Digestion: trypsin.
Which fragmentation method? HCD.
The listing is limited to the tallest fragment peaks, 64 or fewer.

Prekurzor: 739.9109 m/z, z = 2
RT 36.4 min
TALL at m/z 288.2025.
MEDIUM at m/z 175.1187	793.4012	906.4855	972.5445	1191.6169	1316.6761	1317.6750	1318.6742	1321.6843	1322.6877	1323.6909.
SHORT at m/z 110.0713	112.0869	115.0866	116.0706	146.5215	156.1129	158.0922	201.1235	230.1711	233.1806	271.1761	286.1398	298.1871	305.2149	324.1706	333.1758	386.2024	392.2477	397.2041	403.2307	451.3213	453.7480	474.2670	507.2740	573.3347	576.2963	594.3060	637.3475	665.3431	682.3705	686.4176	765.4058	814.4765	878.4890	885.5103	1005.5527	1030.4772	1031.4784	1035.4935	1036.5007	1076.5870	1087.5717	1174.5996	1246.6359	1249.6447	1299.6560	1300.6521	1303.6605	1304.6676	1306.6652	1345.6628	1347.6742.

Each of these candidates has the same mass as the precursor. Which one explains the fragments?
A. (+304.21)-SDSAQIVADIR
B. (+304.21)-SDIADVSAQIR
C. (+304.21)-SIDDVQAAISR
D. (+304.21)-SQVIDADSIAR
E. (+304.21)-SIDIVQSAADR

Candidate A.

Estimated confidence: 99%
Annotation: R-NH3 immonium (112.0869) | y1-NH3 (158.0922) | y1 (175.1187) | y2-NH3 (271.1761) | int. VAD (286.1398) | y2 (288.2025) | intact tag (305.2149) | y3-NH3 (386.2024) | b1 (392.2477) | y3 (403.2307) | y4 (474.2670) | b2 (507.2740) | y5 (573.3347) | b3-H2O (576.2963) | b3 (594.3060) | a4 (637.3475) | b4 (665.3431) | y6 (686.4176) | a5 (765.4058) | b5 (793.4012) | y7 (814.4765) | a6 (878.4890) | y8 (885.5103) | b6 (906.4855) | y9 (972.5445) | b7 (1005.5527) | b8 (1076.5870) | y10 (1087.5717) | b9-NH3 (1174.5996) | b9 (1191.6169)